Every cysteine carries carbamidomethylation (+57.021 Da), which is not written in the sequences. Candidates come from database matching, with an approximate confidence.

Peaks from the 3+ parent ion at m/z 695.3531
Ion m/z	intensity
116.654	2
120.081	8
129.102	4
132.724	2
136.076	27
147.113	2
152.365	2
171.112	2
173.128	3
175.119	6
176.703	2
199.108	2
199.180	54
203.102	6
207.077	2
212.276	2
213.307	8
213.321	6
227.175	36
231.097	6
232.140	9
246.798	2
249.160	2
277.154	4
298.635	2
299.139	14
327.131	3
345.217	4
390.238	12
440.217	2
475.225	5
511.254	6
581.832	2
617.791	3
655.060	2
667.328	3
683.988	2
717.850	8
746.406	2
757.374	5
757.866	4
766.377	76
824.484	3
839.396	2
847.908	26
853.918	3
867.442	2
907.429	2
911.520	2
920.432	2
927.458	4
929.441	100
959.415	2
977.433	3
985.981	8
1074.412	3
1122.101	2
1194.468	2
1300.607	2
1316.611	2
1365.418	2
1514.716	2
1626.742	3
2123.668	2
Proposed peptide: LIYYPTVTREPFENEGR [0.99]
PTMs: none | Calculated monoisotopic mass: 2083.0375 Da | Intensity explained: 82% | Backbone bonds with an ion: 11 of 16 | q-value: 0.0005 | Precursor neutral mass: 2083.037 Da
Ions assigned: 175.12 -> y1 | 232.14 -> y2 | 475.23 -> y4 | 977.43 -> y8 | 617.79 -> y10^2 | 667.33 -> y11^2 | 717.85 -> y12^2 | 766.38 -> y13^2 | 847.91 -> y14^2 | 929.44 -> y15^2 | 985.98 -> y16^2 | 227.18 -> b2 | 390.24 -> b3 | 959.42 -> y8-18 | 1316.61 -> y11-17 | 1514.72 -> y13-17 | 757.37 -> y13-18^2 | 757.87 -> y13-17^2 | 839.40 -> y14-17^2 | 920.43 -> y15-18^2 | 853.92 -> b14-17^2 | 199.18 -> a2 | 171.11 -> internal PT-28 | 199.11 -> internal PT | 249.16 -> internal IY-28 | 277.15 -> internal IY | 299.14 -> internal YY-28 | 327.13 -> internal YY | 440.22 -> internal IYY | 120.08 -> F immonium | 136.08 -> Y immonium

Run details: Proteolysis: trypsin. The data come from Q Exactive HF.